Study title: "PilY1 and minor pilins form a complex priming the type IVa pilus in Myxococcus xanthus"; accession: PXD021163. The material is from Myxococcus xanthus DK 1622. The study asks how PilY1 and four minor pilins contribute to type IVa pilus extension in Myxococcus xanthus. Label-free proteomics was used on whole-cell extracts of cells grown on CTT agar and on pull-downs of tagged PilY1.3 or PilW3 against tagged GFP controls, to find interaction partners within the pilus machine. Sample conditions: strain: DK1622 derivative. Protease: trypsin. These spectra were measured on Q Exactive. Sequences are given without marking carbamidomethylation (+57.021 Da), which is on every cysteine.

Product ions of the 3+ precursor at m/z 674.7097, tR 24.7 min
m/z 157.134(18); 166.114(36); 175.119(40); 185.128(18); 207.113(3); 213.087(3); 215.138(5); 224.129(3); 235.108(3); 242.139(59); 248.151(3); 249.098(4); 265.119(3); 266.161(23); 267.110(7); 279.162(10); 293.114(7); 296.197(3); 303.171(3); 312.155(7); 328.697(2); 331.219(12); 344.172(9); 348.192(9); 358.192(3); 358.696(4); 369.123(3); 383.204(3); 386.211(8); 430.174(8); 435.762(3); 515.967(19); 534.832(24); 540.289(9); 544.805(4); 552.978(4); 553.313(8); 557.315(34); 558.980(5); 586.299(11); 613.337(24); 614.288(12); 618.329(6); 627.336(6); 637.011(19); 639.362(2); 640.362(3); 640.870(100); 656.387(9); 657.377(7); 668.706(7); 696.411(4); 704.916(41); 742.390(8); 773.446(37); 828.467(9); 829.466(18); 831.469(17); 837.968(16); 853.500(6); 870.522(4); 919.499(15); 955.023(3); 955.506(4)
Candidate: LAYEHKPDVVTLVPERR
Chance of being right: 50%
Lower-ranked matches: IAYEHKPDVVTLVPERR - 50%
The I/L forms fit the peaks equally well.
Identified fragments (top candidate): [(157.134, "a2"), (166.114, "y2++"), (175.119, "y1"), (185.128, "b2"), (207.113, "int(AY-CO)"), (213.087, "int(PD)"), (215.138, "int(TL)"), (235.108, "int(AY)"), (249.098, "int(EH-H2O)"), (265.119, "int(YE-CO)"), (266.161, "int(HK)"), (267.110, "int(EH)"), (279.162, "y4++"), (293.114, "int(YE)"), (312.155, "int(PDV)"), (328.697, "y5++"), (331.219, "y2"), (348.192, "b3"), (383.204, "int(PER)"), (430.174, "int(YEH)"), (435.762, "y7++"), (534.832, "y9++"), (540.289, "y4-NH3"), (557.315, "y4"), (558.980, "y14+++"), (586.299, "a5"), (613.337, "y15+++"), (614.288, "b5"), (618.329, "b11-H2O++"), (627.336, "b11++"), (637.011, "y16+++"), (639.362, "y5-NH3"), (640.870, "y11++"), (656.387, "y5"), (668.706, "precursor-H2O+++"), (696.411, "y12-NH3++"), (704.916, "y12++"), (742.390, "b6"), (773.446, "y13++"), (837.968, "y14++"), (870.522, "y7"), (919.499, "y15++"), (955.023, "y16++")]